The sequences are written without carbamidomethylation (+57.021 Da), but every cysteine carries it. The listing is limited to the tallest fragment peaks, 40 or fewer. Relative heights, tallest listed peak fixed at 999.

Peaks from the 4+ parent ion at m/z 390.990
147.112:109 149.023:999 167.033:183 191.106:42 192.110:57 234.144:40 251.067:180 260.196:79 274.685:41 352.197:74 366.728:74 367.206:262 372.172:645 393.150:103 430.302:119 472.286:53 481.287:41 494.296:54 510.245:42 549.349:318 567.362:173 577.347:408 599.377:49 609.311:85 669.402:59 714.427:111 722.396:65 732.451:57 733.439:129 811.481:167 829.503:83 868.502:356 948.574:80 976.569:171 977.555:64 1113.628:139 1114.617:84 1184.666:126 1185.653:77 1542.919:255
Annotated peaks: y1 +K (147.112) | y2 +L (260.196) | y4 +AV (430.302) | y5 +H (567.362) | y6 +F (714.427) | y7 +P (811.481) | y8 +G (868.502) | b4 (481.287) | b13³⁺ (472.286) | b3-NH3 (367.206) | b5-NH3 (577.347) | b7-H2O (732.451) | b7-NH3 (733.439) | b7-H2O²⁺ (366.728) | b8-H2O (829.503) | b9-H2O (976.569) | b9-NH3 (977.555) | b10-H2O (1113.628) | b10-NH3 (1114.617) | b11-H2O (1184.666) | b11-NH3 (1185.653)
Possible peptides:
#1 QVRPIVGPFHAVLK: 0.99
Mods: none; Formula: C74H121N21O16; Calculated mass: 1559.9300 Da; Bond coverage: 8 of 13; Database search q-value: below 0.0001; From protein: Fibulin-1 (FBLN1, P23142); Position in protein: 662-675; Organism: Homo sapiens; Precursor neutral mass: 1559.931 Da

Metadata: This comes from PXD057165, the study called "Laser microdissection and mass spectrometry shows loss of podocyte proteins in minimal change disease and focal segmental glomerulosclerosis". The origin of the sample is Homo sapiens. Conditions of this sample: material: kidney glomeruli (laser-microdissected, FFPE biopsy); clinical group: membranous nephropathy. Digestion was done with trypsin. Instrument | Q Exactive.